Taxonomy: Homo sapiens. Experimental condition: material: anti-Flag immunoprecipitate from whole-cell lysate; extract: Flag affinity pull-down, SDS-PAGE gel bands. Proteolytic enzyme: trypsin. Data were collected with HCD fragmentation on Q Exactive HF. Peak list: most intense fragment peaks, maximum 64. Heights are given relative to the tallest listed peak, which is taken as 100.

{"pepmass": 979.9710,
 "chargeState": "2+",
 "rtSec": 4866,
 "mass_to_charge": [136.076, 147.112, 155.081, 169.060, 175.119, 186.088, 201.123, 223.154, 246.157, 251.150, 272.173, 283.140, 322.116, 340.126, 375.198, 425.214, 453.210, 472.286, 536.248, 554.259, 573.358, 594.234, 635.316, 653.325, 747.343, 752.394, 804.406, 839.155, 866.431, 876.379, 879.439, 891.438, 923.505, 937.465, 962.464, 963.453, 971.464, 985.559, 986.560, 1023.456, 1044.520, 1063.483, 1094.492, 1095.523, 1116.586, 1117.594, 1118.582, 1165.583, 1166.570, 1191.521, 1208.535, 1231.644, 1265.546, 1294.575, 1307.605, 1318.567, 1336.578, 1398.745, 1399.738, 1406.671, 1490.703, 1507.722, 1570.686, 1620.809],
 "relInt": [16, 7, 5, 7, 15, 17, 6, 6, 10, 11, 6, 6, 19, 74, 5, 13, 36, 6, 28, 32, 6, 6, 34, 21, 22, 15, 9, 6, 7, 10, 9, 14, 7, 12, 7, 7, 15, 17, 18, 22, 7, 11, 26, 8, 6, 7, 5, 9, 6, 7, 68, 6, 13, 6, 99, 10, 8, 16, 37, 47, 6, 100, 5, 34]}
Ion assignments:
147.112: y1
169.060: b2-17
186.088: b2
201.123: y2-17
573.358: y5
971.464: precursor-17(2+)
985.559: y9
986.560: y9 M+1
1116.586: y10
1117.594: y10 M+1
1231.644: y11
1399.738: y13
Possible identities:
1) GQMDQPAN(deam)MPDSILLEAK: 60%
2) GQMDQPANMPDSILLEAK as its M+1 isotope: 5%
The 1 Da shift has two readings: isotope or deamidation.